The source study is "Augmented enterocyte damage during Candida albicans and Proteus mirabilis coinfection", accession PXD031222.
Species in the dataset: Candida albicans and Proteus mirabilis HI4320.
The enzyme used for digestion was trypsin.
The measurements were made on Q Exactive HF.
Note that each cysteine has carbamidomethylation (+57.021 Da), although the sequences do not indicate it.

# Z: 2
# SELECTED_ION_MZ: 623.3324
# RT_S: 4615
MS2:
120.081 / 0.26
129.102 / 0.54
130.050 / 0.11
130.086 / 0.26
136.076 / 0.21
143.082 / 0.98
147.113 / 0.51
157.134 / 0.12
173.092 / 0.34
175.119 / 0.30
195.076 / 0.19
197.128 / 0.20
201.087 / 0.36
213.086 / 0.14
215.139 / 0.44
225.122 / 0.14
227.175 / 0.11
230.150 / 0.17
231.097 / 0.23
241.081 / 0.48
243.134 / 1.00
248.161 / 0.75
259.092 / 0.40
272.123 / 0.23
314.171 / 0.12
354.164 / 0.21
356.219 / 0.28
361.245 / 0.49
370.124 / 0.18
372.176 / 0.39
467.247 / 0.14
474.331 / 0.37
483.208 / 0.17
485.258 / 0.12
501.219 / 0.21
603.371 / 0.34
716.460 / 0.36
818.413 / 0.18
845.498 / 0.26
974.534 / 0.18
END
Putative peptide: AAEEELELLTK
How sure: 0.99
Modified residues: none | Calculated mass: 1244.6500 Da | Precursor mass error: +0.2 ppm | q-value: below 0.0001 | Protein's organism: Proteus mirabilis | Order not fixed by the main ion series: none
Peaks accounted for: 147.113 = y1+ | 248.161 = y2+ | 361.245 = y3+ | 474.331 = y4+ | 603.371 = y5+ | 716.460 = y6+ | 845.498 = y7+ | 974.534 = y8+ | 143.082 = b2+ | 272.123 = b3+ | 129.102 = y1-H2O+ | 130.086 = y1-NH3+ | 230.150 = y2-H2O+ | 354.164 = internal EEL-H2O | 356.219 = internal LEL | 372.176 = internal EEL | 485.258 = internal ELEL | 501.219 = internal EEEL